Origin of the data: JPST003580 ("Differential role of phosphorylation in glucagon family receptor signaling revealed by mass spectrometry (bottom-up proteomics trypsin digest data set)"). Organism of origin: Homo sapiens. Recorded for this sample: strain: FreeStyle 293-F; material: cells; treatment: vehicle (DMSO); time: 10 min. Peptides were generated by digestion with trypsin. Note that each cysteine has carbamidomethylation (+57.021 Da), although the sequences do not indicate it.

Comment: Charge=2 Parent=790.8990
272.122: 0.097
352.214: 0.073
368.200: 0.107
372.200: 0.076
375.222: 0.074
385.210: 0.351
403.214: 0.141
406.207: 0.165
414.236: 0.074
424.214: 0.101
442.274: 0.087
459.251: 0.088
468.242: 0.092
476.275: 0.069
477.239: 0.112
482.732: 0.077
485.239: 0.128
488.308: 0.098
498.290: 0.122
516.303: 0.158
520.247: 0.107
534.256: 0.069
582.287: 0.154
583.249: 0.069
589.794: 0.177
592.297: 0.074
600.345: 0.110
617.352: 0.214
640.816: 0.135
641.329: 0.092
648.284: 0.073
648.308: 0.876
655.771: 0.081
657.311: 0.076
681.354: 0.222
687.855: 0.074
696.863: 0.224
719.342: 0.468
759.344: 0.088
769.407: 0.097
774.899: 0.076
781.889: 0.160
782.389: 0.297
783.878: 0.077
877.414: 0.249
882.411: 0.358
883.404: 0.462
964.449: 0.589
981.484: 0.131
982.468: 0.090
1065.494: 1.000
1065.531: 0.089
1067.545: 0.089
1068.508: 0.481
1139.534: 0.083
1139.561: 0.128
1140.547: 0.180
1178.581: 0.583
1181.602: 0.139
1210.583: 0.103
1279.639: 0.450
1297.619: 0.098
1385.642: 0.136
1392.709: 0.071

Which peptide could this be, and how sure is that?
1) STLTLTSTQYNSHK | near certain

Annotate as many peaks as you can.
375.222 (a4), 385.210 (b4-H2O), 403.214 (b4), 482.732 (y8++), 485.239 (y4), 488.308 (a5), 498.290 (b5-H2O), 516.303 (b5), 589.794 (y10++), 617.352 (b6), 648.308 (y5), 687.855 (y12-H2O++), 696.863 (y12++), 759.344 (y6-NH3), 781.889 (p-H2O++), 782.389 (p-NH3++), 877.414 (y7), 964.449 (y8), 1065.494 (y9), 1178.581 (y10), 1210.583 (b11), 1279.639 (y11), 1297.619 (b12), 1392.709 (y12)

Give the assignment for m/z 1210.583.
You are looking at b11 at m/z 1210.583, which corresponds to the first 11 residues (STLTLTSTQYN), charge 1+.

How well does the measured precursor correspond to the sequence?
The m/z calculates to 790.8994, so the error is -0.5 ppm.

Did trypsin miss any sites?
Count: 0.

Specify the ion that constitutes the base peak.
You are looking at y9 at m/z 1065.494, which corresponds to the last 9 residues (TSTQYNSHK), charge 1+.